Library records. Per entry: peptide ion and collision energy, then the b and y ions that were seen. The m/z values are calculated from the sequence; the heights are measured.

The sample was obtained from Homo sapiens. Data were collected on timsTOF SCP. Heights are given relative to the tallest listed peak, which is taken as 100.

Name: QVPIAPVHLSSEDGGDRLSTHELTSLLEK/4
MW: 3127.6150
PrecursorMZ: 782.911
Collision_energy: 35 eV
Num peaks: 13
228.134 54 b2+
325.187 75 b3+
389.239 63 y3+
478.290 46 b9++
521.806 90 b10++
589.356 16 y5+
690.403 63 y6+
744.378 21 b15++
878.465 100 y16++
936.484 27 b18++
1000.500 94 y18++
1087.532 55 y20++
1500.786 6 y28++

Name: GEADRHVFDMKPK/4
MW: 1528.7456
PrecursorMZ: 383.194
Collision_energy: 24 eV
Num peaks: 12
244.166 47 y2+
372.261 28 y3+
373.135 49 b4+
456.720 100 b8++
514.233 57 b9++
529.237 47 b5+
579.316 69 y9++
618.328 45 y5+
666.295 37 b6+
765.364 13 b7+
765.396 34 y6+
1027.459 43 b9+

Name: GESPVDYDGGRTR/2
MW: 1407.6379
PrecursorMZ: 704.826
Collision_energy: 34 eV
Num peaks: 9
432.268 80 y3+
470.225 100 b5+
546.311 64 y5+
585.251 58 b6+
661.338 31 y6+
824.401 7 y7+
863.342 48 b8+
939.428 48 y8+
1038.496 32 y9+

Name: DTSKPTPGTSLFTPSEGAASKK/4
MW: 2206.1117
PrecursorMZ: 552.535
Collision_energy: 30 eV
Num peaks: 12
345.693 99 y7++
362.240 47 y3+
364.185 81 b7++
437.735 100 y9++
561.336 73 y6+
618.335 77 y12++
630.309 68 b6+
690.378 63 y7+
777.410 92 y8+
784.384 60 b8+
874.463 9 y9+
885.431 50 b9+